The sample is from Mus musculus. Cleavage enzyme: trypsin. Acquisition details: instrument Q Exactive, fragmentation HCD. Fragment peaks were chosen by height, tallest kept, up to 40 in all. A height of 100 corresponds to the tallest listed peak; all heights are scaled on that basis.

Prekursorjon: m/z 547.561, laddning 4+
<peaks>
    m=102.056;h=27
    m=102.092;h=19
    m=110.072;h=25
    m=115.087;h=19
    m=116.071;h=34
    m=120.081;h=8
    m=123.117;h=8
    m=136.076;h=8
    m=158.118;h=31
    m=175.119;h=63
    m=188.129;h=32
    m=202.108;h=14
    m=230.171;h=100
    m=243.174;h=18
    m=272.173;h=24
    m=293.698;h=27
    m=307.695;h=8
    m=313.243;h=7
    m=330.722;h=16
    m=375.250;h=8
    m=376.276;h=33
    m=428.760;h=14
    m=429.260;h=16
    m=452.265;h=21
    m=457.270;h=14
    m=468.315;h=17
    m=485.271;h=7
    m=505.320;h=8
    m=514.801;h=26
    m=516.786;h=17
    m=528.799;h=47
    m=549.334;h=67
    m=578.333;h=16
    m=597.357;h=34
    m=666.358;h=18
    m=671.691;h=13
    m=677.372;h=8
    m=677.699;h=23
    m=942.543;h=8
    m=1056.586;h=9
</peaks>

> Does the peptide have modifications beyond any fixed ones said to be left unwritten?
Yes, namely a TMT 6/10/11-plex tag on the N-terminus, methylation on E7 and a TMT 6/10/11-plex tag on K13.

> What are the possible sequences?
[+229.1629]-VRELEGE[+14.0157]VENEQK[+229.1629]R
Conf.: fairly high, 90%
Alternative assignments: none close

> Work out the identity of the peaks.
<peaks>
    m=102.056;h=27 imm E
    m=102.092;h=19 n/a
    m=110.072;h=25 n/a
    m=115.087;h=19 n/a
    m=116.071;h=34 n/a
    m=120.081;h=8 n/a
    m=123.117;h=8 n/a
    m=136.076;h=8 n/a
    m=158.118;h=31 n/a
    m=175.119;h=63 y1
    m=188.129;h=32 n/a
    m=202.108;h=14 n/a
    m=230.171;h=100 tag ion
    m=243.174;h=18 b2(2+)
    m=272.173;h=24 n/a
    m=293.698;h=27 n/a
    m=307.695;h=8 b3(2+)
    m=313.243;h=7 n/a
    m=330.722;h=16 y3(2+)
    m=375.250;h=8 n/a
    m=376.276;h=33 n/a
    m=428.760;h=14 b5(2+)
    m=429.260;h=16 n/a
    m=452.265;h=21 y5(2+)
    m=457.270;h=14 b6(2+)
    m=468.315;h=17 b2-NH3
    m=485.271;h=7 n/a
    m=505.320;h=8 n/a
    m=514.801;h=26 n/a
    m=516.786;h=17 y6(2+)
    m=528.799;h=47 b7(2+)
    m=549.334;h=67 n/a
    m=578.333;h=16 b8(2+)
    m=597.357;h=34 b3-NH3
    m=666.358;h=18 y9(2+)
    m=671.691;h=13 n/a
    m=677.372;h=8 n/a
    m=677.699;h=23 n/a
    m=942.543;h=8 n/a
    m=1056.586;h=9 b7
</peaks>

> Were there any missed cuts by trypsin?
2 missed: after R2 and K13.